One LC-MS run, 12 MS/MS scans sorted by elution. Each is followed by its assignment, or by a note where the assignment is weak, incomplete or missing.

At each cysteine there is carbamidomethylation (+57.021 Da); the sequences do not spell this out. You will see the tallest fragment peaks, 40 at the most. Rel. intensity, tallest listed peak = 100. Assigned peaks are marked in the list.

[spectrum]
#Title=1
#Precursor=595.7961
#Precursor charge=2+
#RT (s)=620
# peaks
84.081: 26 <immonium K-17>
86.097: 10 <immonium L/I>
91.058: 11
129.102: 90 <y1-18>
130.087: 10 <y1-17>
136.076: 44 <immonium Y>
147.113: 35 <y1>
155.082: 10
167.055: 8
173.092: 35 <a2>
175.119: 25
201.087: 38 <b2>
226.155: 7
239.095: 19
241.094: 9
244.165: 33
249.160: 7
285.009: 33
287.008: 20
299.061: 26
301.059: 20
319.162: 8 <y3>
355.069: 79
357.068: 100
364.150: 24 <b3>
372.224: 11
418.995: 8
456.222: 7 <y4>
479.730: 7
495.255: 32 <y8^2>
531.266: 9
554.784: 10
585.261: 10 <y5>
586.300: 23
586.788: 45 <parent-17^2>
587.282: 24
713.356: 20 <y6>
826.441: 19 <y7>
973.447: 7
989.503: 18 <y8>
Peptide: AEYLKEHGDK picked at isotope +1
Confidence: 0.99
Competing matches: none in contention
Intensity explained: 48%
Cleavages seen: 7 of 9

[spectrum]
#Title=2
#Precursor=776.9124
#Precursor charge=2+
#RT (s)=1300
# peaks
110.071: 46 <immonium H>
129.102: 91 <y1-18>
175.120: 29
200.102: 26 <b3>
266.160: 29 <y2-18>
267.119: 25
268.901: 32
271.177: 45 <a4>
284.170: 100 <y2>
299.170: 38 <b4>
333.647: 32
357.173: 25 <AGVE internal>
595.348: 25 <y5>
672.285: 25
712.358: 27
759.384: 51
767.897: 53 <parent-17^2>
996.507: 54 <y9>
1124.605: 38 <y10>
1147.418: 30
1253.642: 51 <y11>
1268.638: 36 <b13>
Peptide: AAGVEKGTENPLTHK picked at isotope +1
Confidence: 0.90
Competing matches: none in contention
Intensity explained: 72%
Cleavages seen: 6 of 14

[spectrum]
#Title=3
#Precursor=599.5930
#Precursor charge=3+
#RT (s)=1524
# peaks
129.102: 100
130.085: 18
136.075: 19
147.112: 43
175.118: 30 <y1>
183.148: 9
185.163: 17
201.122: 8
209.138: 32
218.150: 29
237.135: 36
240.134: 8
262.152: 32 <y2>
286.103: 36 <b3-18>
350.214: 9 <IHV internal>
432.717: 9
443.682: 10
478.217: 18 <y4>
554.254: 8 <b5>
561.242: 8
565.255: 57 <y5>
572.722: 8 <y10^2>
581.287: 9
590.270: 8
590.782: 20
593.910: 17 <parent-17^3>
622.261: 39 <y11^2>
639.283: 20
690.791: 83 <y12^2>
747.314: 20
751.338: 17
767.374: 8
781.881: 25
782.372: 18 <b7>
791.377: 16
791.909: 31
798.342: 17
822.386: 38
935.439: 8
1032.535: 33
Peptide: DSTIHVEENGQSSESR plus a sodium ion in place of a proton (+21.982 Da), site not determined
Confidence: 0.90
Competing matches: none in contention

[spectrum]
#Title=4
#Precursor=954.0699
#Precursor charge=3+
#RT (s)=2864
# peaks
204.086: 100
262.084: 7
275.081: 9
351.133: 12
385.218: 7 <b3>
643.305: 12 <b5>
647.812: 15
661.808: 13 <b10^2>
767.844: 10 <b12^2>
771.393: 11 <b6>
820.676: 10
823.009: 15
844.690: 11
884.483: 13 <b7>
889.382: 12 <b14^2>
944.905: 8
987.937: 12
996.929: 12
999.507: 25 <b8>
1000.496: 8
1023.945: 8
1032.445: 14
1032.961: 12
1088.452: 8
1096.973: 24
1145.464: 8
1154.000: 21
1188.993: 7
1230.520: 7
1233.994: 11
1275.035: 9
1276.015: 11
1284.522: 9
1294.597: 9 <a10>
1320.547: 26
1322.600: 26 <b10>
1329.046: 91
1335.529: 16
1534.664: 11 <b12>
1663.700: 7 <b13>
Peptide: IRDEEKIDCYPDENGDSAEN(deam)CTAR picked at isotope +2
Confidence: 0.45
Competing matches: IRDEEKIDCYPDENGDSAENCTAR picked at isotope +3 (0.30); IRDEEKIDCYPDEN(deam)GDSAENCTAR picked at isotope +2 (0.15)
A deamidated peptide is hard to tell from a heavier isotope of the unmodified one.

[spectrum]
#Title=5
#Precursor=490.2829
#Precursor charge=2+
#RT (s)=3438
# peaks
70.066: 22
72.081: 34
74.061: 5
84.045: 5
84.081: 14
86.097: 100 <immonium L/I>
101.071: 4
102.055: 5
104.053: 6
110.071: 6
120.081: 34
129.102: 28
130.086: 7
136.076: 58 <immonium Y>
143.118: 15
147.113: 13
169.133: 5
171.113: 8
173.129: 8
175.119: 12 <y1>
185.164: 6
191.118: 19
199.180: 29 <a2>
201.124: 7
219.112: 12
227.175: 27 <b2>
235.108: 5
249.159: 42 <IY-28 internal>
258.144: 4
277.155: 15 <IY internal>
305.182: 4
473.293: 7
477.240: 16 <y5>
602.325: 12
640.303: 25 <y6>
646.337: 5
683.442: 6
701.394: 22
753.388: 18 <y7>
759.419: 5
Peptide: LLIYGASSR
Confidence: 0.75
Competing matches: none in contention

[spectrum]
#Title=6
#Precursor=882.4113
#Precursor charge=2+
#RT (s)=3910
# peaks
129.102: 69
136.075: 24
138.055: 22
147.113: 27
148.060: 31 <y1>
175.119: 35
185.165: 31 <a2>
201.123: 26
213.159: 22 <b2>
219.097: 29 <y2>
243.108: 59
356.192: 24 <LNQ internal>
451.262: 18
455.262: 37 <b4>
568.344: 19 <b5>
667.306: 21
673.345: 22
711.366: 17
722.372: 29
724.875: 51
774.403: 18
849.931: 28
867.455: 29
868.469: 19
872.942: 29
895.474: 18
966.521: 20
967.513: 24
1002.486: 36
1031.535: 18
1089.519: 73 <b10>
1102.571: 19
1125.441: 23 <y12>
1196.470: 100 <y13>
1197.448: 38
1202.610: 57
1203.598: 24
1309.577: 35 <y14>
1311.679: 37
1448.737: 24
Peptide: VLNQIAEQNGGADAAAAE and a sodium ion in place of a proton (+21.982 Da), position not fixed by the fragments
Confidence: 0.40
Competing matches: none in contention

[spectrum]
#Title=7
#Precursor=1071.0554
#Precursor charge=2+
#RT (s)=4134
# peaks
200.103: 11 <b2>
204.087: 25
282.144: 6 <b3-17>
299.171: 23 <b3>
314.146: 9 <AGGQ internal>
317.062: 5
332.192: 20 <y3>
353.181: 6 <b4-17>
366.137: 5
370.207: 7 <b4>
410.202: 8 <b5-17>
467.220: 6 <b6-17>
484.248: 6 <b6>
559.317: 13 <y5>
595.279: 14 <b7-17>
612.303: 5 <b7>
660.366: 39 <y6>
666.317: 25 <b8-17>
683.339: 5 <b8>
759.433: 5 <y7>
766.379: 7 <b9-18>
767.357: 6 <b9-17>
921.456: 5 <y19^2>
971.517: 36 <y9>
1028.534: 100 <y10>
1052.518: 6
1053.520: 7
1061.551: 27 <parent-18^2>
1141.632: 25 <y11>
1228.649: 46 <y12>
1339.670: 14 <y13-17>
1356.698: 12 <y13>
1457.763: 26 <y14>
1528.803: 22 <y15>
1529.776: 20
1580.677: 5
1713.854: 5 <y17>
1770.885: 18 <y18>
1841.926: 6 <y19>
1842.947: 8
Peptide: QAVAGGQATQSLGPDVTNLNAK picked at isotope +1
Confidence: 0.99
Competing matches: none in contention
Intensity explained: 88%
Cleavages seen: 16 of 21

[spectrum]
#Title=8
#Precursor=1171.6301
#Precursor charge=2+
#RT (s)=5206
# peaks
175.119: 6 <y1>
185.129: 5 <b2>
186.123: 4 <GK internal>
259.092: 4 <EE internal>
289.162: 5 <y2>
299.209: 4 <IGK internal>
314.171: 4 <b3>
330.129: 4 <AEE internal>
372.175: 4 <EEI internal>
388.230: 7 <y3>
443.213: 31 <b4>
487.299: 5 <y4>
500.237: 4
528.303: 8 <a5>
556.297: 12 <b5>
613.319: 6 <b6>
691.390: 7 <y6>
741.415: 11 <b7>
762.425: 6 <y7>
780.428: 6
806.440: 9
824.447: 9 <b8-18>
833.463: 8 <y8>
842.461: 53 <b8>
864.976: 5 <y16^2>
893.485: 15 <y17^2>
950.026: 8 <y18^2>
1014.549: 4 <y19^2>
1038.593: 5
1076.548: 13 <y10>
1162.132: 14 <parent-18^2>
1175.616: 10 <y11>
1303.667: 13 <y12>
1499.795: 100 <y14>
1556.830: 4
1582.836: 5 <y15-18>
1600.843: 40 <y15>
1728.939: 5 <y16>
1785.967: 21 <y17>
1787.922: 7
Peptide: IAEEIGKTPVQVNEAAGFVVNR picked at isotope +1
Confidence: 0.99
Competing matches: none in contention
Intensity explained: 93%
Cleavages seen: 17 of 21

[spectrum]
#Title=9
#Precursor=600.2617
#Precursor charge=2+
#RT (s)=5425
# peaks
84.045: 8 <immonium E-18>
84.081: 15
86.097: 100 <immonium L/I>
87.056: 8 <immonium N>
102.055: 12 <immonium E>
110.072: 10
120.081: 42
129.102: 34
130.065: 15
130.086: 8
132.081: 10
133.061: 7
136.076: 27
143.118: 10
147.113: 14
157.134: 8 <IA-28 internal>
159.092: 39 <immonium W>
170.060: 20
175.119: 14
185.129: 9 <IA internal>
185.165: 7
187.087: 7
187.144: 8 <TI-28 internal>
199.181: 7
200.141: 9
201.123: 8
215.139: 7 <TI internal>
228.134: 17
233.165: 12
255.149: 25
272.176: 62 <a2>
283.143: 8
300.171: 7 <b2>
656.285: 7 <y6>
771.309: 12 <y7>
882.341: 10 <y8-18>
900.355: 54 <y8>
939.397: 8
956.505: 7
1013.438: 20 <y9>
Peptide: WIEDTIAENS with a sodium ion in place of a proton (+21.982 Da) (unlocalised)
Confidence: 0.40
Competing matches: none in contention

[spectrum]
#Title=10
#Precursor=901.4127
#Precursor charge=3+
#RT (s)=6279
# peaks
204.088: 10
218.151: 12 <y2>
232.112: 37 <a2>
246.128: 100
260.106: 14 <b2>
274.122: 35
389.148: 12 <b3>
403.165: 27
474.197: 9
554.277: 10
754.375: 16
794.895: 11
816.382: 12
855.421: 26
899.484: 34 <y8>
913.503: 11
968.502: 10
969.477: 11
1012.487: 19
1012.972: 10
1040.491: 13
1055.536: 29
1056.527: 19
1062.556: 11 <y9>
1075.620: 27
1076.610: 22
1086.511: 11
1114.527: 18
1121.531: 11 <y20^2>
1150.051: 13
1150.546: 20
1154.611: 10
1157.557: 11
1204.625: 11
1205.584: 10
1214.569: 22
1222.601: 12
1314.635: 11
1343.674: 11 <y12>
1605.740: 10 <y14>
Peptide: CVEAGFTSIMFDGSHYPIEENVAK picked at isotope +1
Confidence: 0.90
Competing matches: none in contention
Intensity explained: 21%
Cleavages seen: 8 of 23

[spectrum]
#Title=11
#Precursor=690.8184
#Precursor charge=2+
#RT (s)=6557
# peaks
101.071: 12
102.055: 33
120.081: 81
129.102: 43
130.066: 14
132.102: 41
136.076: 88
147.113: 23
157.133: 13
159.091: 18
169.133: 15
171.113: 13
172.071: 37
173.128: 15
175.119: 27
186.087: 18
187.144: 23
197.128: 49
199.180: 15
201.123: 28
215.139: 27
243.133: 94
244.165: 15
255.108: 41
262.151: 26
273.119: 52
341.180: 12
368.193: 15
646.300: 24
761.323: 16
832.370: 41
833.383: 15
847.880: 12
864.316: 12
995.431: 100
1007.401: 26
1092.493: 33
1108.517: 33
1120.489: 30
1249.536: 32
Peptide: unidentified

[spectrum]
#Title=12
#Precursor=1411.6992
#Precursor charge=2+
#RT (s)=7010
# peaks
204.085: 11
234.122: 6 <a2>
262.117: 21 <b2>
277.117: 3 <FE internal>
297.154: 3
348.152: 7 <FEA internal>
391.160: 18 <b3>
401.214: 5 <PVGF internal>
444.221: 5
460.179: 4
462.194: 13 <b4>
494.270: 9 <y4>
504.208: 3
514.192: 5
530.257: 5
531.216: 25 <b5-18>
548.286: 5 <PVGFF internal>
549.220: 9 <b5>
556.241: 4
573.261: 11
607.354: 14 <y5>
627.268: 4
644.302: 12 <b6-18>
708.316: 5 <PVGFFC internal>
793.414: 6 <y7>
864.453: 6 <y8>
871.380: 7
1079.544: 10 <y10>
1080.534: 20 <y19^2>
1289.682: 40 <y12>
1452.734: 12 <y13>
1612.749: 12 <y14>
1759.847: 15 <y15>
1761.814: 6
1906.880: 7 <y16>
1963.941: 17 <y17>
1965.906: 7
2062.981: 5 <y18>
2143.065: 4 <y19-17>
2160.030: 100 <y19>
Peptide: NFEASIPVGFFCYPISQAADITAFR picked at isotope +1
Confidence: 0.90
Competing matches: none in contention
Intensity explained: 84%
Cleavages seen: 17 of 24

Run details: The proteins were cleaved with trypsin.